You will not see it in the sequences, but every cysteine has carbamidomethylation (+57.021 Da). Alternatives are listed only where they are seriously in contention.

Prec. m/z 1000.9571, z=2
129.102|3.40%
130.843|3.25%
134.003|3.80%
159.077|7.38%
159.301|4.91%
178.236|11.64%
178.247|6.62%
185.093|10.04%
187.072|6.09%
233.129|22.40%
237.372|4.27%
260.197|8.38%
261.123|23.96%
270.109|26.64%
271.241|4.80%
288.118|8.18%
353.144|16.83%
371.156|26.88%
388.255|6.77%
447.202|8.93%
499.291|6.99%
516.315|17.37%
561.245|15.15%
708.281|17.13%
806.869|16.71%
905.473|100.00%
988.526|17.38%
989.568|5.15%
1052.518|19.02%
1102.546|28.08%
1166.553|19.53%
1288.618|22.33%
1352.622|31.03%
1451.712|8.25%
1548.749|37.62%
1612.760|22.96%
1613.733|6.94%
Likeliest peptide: DATTPYWNM[Oxidation]PYEQQLK
ID confidence: 0.99
Chemical formula: C90H129N21O29S
Monoisotopic mass: 1999.8986 Da
Precursor mass error: +0.5 ppm
Matched intensity: 79%
Bond coverage: 10 of 15
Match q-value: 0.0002
Protein: tRNA (uracil(54)-C(5))-methyltransferase (LOC113501986, A0A7E5WEK1)
Organism: Trichoplusia ni
Order not shown by the fragments: D1-A2, P5-Y6, P10-E12, L15-K16
What each peak is: 129.102 y1-18, 159.077 a2, 187.072 b2, 233.129 internal-PY-28, 260.197 y2, 261.123 internal-PY, 270.109 b3-18, 288.118 b3, 371.156 b4-18, 388.255 y3, 447.202 internal-PYW, 499.291 y4-17, 516.315 y4, 561.245 internal-PYWN, 708.281 internal-PYWNM[Oxidation], 806.869 y12^2, 905.473 y7, 1052.518 y8, 1102.546 y9-64, 1166.553 y9, 1352.622 y10, 1548.749 y12-64, 1612.760 y12

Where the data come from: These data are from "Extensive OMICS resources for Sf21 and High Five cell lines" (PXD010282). The study's record names Spodoptera frugiperda and Trichoplusia ni. The sample: strain: High Five; material: cells; extract: tryptic peptides, high pH reversed-phase prefractionated; method: MaxQuant Andromeda peak list, HCD FTMS. Proteins were digested with trypsin. Where isotope peaks gave a fragment's charge, it was converted to its singly charged m/z.